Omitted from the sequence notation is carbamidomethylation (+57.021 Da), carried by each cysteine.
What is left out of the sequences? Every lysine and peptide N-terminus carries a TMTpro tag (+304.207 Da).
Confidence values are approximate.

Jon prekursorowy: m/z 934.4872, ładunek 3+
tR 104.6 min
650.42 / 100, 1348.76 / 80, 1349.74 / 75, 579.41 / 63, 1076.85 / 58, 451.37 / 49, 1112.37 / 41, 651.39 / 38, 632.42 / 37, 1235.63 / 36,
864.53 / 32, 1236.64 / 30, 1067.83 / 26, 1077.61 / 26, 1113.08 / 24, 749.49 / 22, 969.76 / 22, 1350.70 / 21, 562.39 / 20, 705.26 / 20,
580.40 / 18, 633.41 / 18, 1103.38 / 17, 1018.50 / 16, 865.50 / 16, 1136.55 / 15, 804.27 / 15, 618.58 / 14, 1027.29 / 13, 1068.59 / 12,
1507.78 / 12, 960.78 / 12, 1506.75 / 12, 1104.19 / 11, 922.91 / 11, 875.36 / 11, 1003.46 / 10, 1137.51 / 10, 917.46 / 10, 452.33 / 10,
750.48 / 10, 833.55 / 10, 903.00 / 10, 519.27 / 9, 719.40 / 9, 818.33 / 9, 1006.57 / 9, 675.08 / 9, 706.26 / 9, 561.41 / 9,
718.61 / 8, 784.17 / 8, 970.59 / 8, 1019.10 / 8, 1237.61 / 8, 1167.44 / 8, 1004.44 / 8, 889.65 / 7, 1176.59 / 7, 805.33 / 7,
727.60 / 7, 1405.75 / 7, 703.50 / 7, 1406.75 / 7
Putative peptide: DVISNTSDVIGTCEAADVAQK
Confidence: 0.99
Modified residues: only the fixed ones
Elemental formula: C105[13C]14H199N27[15N]4O43S
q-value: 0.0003
Source protein: STE20-like serine/threonine-protein kinase (SLK, Q9H2G2)
Location: 540-560
Taxon: Homo sapiens
Residues whose order the peaks leave open: D1-V2, N5-D8, C13-E14
Fragment annotation: 451.37 y1, 452.33 y1 13C, 519.27 b2, 561.41 y2-H2O, 562.39 y2-NH3, 579.41 y2, 580.40 y2 13C, 632.42 b3, 650.42 y3, 651.39 y3 13C, 675.08 b10 2+, 703.50 b11 2+, 719.40 b4, 727.60 y11 2+, 749.49 y4, 750.48 y4 13C, 784.17 y12 2+, 833.55 b5 or y13 2+, 864.53 y5, 865.50 y5 13C, 889.65 b14-H2O 2+, 969.76 b16 2+, 1006.57 y7, 1027.29 b17 2+, 1076.85 b18 2+, 1112.37 b19 2+, 1136.55 b8, 1137.51 b8 13C, 1235.63 b9, 1236.64 b9 13C, 1348.76 b10, 1349.74 b10 13C, 1405.75 b11, 1406.75 b11 13C, 1506.75 b12, 1507.78 b12 13C

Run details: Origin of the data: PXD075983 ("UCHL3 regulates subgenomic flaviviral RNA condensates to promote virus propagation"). Sampled organism(s): Homo sapiens. Biotin-labelled proteins captured on streptavidin magnetic beads, eluted by boiling, digested, TMT labelled, peptides fractionated; LC-MS/MS on Q Exactive Orbitrap. Proteolysis was carried out with trypsin. The fragmentation method was CID, and the measurements were made on Q Exactive HF. Fragments were measured at unit resolution, so match them within 0.5 m/z.